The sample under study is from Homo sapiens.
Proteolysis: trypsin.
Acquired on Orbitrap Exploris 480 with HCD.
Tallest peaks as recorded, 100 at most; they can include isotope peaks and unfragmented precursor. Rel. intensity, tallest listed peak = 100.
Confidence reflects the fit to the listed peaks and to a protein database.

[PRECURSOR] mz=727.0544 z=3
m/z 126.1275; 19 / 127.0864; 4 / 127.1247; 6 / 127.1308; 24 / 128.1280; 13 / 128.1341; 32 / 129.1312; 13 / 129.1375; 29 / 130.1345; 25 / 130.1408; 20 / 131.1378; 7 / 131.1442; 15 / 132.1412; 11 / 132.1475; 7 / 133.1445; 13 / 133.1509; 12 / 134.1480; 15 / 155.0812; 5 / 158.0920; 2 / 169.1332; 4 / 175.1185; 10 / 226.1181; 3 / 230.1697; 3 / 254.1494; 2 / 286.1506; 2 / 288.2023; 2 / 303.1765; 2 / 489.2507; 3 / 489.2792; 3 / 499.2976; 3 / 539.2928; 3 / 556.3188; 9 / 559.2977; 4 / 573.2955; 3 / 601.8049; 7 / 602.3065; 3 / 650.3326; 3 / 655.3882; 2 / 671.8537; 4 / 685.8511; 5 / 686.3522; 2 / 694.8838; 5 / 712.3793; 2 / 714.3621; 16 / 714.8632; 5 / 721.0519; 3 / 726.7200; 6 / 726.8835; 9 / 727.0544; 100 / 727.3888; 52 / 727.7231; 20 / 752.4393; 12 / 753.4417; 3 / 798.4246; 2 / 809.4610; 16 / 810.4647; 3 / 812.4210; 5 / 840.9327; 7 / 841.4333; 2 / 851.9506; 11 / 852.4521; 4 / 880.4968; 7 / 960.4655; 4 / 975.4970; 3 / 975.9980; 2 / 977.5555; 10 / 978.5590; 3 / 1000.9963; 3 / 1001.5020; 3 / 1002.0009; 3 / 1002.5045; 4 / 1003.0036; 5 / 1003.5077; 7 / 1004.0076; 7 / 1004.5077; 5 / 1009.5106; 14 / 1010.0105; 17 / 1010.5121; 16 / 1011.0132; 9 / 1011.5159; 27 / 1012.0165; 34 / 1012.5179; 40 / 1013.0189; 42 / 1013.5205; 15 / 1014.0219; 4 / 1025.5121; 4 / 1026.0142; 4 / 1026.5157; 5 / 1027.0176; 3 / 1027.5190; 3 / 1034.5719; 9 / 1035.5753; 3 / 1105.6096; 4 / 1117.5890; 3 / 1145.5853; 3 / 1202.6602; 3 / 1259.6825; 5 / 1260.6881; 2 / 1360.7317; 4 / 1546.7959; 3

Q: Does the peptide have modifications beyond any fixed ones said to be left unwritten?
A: Yes, the following: a TMTpro tag on the N-terminus.

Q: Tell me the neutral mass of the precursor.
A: Mass (neutral) 2178.141 Da, computed as (m/z − 1.00728) × 3.

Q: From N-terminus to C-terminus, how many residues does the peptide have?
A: 21 amino acid residues.

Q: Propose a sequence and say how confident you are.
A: (+304.21)-GDRGETGPAGPAGPVGPVGAR - 0.99

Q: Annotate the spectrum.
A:
prec^3 727.0544
prec^3 M+1 727.3888
tag reporter 128.1341
tag reporter 129.1375
tag reporter 130.1345
tag reporter 127.1308
prec^3 M+2 727.7231
tag reporter 130.1408
tag reporter 126.1275
b13^2 714.3621
y9 809.4610
tag reporter 134.1480
tag reporter 131.1442
tag reporter 129.1312
tag reporter 133.1445
tag reporter 128.1280
tag reporter 133.1509
y8 752.4393
tag reporter 132.1412
y19^2 851.9506
y11 977.5555
y1 175.1185
y6 556.3188
y12 1034.5719
b10^2 601.8049
b16^2 840.9327
tag reporter 132.1475
y10 880.4968
tag reporter 131.1378
tag reporter 127.1247
b12^2 685.8511
internal GP 155.0812
y15 1259.6825
b13^2 M+1 714.8632
b15^2 812.4210
y19^2 M+1 852.4521
b7-NH3 960.4655
y13 1105.6096
internal GP-CO 127.0864
y16 1360.7317
b7^2 489.2507
y6-NH3 539.2928
prec-H2O^3 721.0519
y5 499.2976
y12 M+1 1035.5753
b11^2 650.3326
y9 M+1 810.4647
b9^2 573.2955
y8 M+1 753.4417
y14 1202.6602
internal GPA 226.1181
y11 M+1 978.5590
y11^2 489.2792
a9 1117.5890
y18 1546.7959
b10^2 M+1 602.3065
b9 1145.5853
internal GPV 254.1494
y1-NH3 158.0920
y3-NH3 286.1506
y3 303.1765
y15 M+1 1260.6881
y7 655.3882
b16^2 M+1 841.4333
b12^2 M+1 686.3522

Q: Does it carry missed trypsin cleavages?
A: The peptide has 1, after R3.

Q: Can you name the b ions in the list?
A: b7, b9, b10, b11, b12, b13, b15 and b16.

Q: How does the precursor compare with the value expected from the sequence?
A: A theoretical m/z of 727.0561 puts the error at -2.4 ppm.